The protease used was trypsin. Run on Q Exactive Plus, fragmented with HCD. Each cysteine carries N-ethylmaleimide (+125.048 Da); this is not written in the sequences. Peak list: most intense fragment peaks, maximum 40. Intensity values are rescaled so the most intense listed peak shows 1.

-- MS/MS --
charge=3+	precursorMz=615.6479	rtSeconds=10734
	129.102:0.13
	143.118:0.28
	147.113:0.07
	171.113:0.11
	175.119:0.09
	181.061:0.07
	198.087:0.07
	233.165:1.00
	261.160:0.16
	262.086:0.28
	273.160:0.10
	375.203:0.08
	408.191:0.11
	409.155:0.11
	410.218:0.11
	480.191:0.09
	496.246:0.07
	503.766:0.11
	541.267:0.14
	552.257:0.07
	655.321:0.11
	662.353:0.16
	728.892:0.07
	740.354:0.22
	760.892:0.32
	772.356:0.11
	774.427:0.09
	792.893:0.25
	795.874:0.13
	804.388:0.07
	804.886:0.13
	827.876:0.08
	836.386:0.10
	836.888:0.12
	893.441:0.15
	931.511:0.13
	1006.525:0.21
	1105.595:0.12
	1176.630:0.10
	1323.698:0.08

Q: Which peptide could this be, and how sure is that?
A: FINM(+15.99)FAVLDELKNM(+15.99)K (confidence 99%)

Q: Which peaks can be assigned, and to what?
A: a2 = 233.165 | y13-CH4SO++ = 760.892 | internal AV-CO = 143.118 | internal NM(+15.99) = 262.086 | y13++ = 792.893 | y8 = 1006.525 | y11++ = 662.353 | b2 = 261.160 | y7 = 893.441 | y1-H2O = 129.102 | y9 = 1105.595 | internal AV = 171.113 | y3 = 408.191 | internal NM(+15.99)F = 409.155 | y8++ = 503.766 | y10 = 1176.630 | internal NM(+15.99)FA = 480.191 | y11 = 1323.698 | b3 = 375.203 | y1 = 147.113

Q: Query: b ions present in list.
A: b2 and b3.